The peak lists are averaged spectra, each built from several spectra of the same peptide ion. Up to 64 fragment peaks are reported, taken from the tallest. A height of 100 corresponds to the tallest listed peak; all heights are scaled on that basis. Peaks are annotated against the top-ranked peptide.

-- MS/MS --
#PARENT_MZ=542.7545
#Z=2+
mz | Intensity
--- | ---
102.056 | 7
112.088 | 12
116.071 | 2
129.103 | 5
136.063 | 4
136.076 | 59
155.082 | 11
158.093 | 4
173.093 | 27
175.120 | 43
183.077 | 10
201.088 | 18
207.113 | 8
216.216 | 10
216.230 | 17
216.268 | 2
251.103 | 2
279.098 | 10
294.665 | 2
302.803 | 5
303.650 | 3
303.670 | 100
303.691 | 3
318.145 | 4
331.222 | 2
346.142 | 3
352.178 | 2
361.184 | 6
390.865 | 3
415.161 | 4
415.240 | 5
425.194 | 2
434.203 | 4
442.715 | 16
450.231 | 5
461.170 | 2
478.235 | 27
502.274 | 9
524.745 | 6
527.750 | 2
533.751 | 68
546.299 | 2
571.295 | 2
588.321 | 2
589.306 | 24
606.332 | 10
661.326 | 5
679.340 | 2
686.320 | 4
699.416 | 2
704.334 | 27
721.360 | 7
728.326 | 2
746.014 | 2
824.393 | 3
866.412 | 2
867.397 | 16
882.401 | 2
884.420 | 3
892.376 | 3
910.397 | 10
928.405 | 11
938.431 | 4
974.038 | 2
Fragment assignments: y1+ +R 175.120, y2+ +R 331.222, y5+ +SST 606.332, y5++ 303.670, y6+ +D 721.360, y6++ 361.184, y7+ +Y 884.420, y7++ 442.715, y8++ +A 478.235, b2+ +EA 201.088, b8+ 910.397, y1-NH3+ 158.093, y3-NH3+ 415.240, y4-NH3+ 502.274, y5-H2O+ 588.321, y5-NH3+ 589.306, y5-H2O++ 294.665, y6-NH3+ 704.334, y6-H2O++ 352.178, y7-H2O+ 866.412, y7-NH3+ 867.397, y7-NH3++ 434.203, y8-NH3+ 938.431, b2-H2O+ 183.077, b3-H2O+ 346.142, b4-H2O+ 461.170, b8-H2O+ 892.376, a1+ 102.056, a2+ 173.093, a8+ 882.401, precursor-H2O++ 533.751, internal YD-CO 251.103, internal YD 279.098, R-NH3 immonium 112.088, Y immonium 136.076
First choice: EAYDSSTRR
Confidence: 99%
Theoretical neutral mass: 1083.4945 Da | Share of listed intensity explained: 81% | Backbone bonds with an ion: 6 of 8 | Protein: GTPase Der (der, P0A6P5) | Residues: 370-378 | Taxon: Escherichia coli | Order taken from the database: S5-T7

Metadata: This one is from Escherichia coli. Ion dissociation was performed by HCD.